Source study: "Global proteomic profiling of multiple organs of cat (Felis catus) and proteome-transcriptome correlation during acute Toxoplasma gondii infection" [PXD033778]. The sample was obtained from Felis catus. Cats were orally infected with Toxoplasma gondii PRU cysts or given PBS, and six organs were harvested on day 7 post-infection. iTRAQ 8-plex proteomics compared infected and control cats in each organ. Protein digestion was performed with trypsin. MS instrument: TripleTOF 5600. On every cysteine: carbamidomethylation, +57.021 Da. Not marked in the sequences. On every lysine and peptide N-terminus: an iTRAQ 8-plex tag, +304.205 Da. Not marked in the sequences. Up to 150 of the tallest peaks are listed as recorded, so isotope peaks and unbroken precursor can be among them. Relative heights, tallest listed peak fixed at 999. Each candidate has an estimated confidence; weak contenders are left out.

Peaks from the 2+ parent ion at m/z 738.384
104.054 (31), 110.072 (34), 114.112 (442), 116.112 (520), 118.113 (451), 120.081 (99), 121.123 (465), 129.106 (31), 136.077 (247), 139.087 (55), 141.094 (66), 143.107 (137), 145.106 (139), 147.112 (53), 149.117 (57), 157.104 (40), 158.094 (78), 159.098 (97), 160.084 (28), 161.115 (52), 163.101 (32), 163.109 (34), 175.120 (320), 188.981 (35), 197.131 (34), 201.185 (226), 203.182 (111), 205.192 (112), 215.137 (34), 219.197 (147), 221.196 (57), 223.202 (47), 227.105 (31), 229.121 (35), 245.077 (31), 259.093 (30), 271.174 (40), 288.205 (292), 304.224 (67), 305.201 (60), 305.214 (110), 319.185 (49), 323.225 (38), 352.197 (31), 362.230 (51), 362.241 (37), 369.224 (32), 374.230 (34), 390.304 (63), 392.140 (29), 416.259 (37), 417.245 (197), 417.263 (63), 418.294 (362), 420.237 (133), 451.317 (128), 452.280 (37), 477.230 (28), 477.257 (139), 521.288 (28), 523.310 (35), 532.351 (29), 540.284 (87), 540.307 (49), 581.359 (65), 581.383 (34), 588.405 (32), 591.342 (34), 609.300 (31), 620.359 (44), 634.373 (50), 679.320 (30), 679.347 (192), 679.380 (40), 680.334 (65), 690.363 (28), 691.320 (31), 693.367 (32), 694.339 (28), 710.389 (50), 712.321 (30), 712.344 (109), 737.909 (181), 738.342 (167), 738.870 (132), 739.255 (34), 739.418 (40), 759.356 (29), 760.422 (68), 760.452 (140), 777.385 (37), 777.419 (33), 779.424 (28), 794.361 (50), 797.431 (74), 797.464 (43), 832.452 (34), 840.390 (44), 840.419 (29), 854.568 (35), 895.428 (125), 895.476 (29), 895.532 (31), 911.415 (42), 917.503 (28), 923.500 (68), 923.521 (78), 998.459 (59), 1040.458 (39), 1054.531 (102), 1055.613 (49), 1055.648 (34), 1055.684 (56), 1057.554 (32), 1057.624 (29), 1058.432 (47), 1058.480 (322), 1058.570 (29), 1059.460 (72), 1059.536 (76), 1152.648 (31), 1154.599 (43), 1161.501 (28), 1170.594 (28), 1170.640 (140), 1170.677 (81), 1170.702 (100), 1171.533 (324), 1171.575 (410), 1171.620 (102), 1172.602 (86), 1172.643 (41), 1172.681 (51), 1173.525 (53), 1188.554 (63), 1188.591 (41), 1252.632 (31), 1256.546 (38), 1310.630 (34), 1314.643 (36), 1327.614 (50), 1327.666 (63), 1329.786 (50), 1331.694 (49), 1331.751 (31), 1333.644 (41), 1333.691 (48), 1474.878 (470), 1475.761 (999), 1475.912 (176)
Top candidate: LYTDFDEIR
Match confidence: 0.99
Mods: only the fixed ones | Elemental formula: C60[13C]7H102N15[15N]O21 | Share of listed intensity explained: 30% | Bonds covered: 7 of 8 | Neutral mass: 1474.753 Da | Order not shown by the fragments: F5-D6
Matched peaks: 175.120 -> y1 | 288.205 -> y2 | 417.245 -> y3 | 679.347 -> y5 | 794.361 -> y6 | 895.428 -> y7 | 1058.480 -> y8 | 418.294 -> b1 | 581.359 -> b2 | 797.431 -> b4 | 1059.536 -> b6 | 1188.591 -> b7 | 158.094 -> y1-NH3 | 271.174 -> y2-NH3 | 1040.458 -> y8-H2O | 779.424 -> b4-H2O | 390.304 -> a1 | 136.077 -> Y immonium | 305.214 -> intact tag | 114.112 -> reporter | 116.112 -> reporter | 118.113 -> reporter